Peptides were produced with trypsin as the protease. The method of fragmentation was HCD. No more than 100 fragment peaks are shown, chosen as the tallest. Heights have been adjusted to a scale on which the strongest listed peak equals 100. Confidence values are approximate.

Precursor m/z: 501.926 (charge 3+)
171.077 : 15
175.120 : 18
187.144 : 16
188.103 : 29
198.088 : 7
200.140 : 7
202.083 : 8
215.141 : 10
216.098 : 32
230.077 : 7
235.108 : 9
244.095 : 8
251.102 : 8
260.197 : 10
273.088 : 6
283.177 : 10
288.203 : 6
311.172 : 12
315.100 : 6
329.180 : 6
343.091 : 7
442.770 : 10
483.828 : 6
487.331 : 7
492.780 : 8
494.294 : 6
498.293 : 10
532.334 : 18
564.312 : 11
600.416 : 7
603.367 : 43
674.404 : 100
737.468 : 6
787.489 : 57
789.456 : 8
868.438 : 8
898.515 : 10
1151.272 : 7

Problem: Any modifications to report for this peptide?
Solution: No, none.

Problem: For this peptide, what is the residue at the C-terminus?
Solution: That is lysine (K).

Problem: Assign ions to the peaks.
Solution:
mz,ion
187.14,y3^2
202.08,a2
230.08,b2
260.20,y2
442.77,y7^2
487.33,y4
498.29,y8-17^2
564.31,y9^2
600.42,y5
737.47,y6

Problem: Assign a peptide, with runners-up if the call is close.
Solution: NDFDQFHINLIK
Match probability: 0.99

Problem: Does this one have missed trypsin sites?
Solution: Zero missed sites.

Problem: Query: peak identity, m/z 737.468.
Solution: m/z 737.468, ion y6, the last 6 residues (HINLIK), charge 1+.

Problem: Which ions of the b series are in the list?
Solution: b2.

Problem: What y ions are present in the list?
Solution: y2, y3, y4, y5, y6, y7 and y9.